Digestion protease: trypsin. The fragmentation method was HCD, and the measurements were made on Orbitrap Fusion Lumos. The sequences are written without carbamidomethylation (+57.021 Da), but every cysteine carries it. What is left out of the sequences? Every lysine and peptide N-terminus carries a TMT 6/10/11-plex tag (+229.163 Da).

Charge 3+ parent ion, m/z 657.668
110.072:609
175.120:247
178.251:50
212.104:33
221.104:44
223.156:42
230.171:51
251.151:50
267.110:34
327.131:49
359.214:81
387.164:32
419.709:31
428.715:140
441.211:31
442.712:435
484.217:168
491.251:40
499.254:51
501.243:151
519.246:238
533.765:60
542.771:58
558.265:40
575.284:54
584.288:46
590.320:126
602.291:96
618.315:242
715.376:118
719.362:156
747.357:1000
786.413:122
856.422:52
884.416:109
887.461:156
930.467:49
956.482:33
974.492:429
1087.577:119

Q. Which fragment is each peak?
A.
- 747.357: b4
- 110.072: imm(H)
- 442.712: b5 2+
- 974.492: y9
- 175.120: y1
- 618.315: b3
- 519.246: b2
- 484.217: y4-NH3
- 887.461: y8
- 719.362: a4
- 501.243: y4
- 590.320: a3
- 786.413: y7
- 1087.577: y10
- 715.376: y6
- 884.416: b5
- 602.291: y5
- 359.214: b1
- 533.765: b7-H2O 2+
- 542.771: b7 2+
- 856.422: a5
- 499.254: b6 2+
- 230.171: whole tag
- 251.151: internal HL
- 327.131: internal PND
- 223.156: internal HL-CO
- 491.251: a2
- 267.110: internal EH
- 212.104: internal PN
- 956.482: y9-H2O
- 387.164: y3-NH3

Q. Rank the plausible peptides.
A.
1. ECVEHLSTALTPNDR [0.99]